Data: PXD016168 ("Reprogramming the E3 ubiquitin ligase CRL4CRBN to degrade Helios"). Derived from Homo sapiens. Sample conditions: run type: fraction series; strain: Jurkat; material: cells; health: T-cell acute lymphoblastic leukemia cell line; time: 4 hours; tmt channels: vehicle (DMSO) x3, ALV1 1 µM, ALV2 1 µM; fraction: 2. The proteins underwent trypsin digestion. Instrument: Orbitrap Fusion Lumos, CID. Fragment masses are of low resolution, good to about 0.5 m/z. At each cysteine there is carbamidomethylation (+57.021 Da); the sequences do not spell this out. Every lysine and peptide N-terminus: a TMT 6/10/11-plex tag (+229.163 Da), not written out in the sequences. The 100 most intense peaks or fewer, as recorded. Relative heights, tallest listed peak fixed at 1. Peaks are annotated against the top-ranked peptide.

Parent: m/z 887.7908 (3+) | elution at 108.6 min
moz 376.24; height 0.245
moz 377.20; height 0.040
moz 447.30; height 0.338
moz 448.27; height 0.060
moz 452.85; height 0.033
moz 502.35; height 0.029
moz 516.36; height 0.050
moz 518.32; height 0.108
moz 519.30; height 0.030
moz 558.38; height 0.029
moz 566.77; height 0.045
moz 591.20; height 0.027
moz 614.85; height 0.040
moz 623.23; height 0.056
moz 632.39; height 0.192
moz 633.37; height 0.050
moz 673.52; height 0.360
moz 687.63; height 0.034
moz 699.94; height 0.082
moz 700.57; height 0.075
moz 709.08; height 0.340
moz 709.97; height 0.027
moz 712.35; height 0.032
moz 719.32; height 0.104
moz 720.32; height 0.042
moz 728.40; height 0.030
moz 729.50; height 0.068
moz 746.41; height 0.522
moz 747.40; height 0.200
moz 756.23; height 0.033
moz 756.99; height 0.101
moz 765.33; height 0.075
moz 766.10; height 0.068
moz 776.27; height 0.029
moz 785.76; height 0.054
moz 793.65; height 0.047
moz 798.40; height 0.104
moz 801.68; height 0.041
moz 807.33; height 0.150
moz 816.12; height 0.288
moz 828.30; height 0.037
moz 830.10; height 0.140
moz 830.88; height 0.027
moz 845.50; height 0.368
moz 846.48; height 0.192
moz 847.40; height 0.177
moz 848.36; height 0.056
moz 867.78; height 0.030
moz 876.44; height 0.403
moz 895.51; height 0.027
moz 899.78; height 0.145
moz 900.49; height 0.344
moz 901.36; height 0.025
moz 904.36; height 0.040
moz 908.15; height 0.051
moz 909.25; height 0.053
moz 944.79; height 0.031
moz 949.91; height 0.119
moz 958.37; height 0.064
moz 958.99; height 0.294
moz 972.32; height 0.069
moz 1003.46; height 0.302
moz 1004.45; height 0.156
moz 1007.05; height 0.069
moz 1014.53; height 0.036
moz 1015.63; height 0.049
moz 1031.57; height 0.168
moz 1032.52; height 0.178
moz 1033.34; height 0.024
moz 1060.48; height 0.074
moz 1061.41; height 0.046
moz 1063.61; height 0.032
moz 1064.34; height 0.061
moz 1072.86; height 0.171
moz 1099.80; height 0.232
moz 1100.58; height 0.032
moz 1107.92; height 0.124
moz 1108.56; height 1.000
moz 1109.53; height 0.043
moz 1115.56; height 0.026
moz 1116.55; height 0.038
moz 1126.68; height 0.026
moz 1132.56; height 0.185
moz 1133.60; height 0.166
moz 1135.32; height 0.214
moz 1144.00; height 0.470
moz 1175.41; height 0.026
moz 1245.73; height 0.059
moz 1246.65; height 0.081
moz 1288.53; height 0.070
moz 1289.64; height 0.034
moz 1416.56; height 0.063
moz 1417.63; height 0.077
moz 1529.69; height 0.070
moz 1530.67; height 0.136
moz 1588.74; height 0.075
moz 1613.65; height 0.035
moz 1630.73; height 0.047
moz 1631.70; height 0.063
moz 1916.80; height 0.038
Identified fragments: [(746.41, "y5"), (1144.00, "b24²⁺"), (876.44, "a9"), (845.50, "y6"), (673.52, "b15²⁺"), (709.08, "b16²⁺"), (447.30, "y2"), (1003.46, "b10"), (816.12, "b18²⁺"), (376.24, "y1"), (747.40, "y5 iso1"), (632.39, "y4"), (846.48, "y6 iso1"), (1132.56, "y8"), (1032.52, "a11"), (1072.86, "b22²⁺"), (1031.57, "y7"), (1133.60, "y8 iso1"), (1004.45, "b10 iso1"), (807.33, "b18-H2O²⁺ or b18-NH3²⁺"), (899.78, "b19-H2O²⁺ or y17-NH3²⁺"), (830.10, "y15²⁺"), (1107.92, "b23²⁺"), (949.91, "b20-H2O²⁺ or b20-NH3²⁺"), (518.32, "y3"), (719.32, "b6"), (699.94, "b16-H2O²⁺"), (765.33, "b17²⁺"), (1060.48, "b11"), (1529.69, "b17"), (1288.53, "b14"), (1416.56, "b16"), (448.27, "y2 iso1"), (1245.73, "y9"), (908.15, "y17²⁺"), (516.36, "y7²⁺"), (633.37, "y4 iso1"), (1015.63, "b21²⁺"), (1630.73, "b18"), (1061.41, "b11 iso1"), (566.77, "y8²⁺"), (720.32, "b6 iso1"), (377.20, "y1 iso1"), (904.36, "b9"), (1014.53, "y7-NH3"), (1289.64, "b14 iso1"), (1063.61, "b22-H2O²⁺"), (519.30, "y3 iso1"), (728.40, "y5-H2O"), (776.27, "b7"), (591.20, "b4"), (1115.56, "y8-NH3")]
Candidates, best first:
1. SGGCGAGAGVGGGNGALTWVNNAAK [very high]
Elemental formula: C106[13C]8H183N33[15N]2O36S; Share of listed intensity explained: 63%; Protein match: Isoform Beta-1 of DNA topoisomerase 2-beta (TOP2B, Q02880-2); Species: Homo sapiens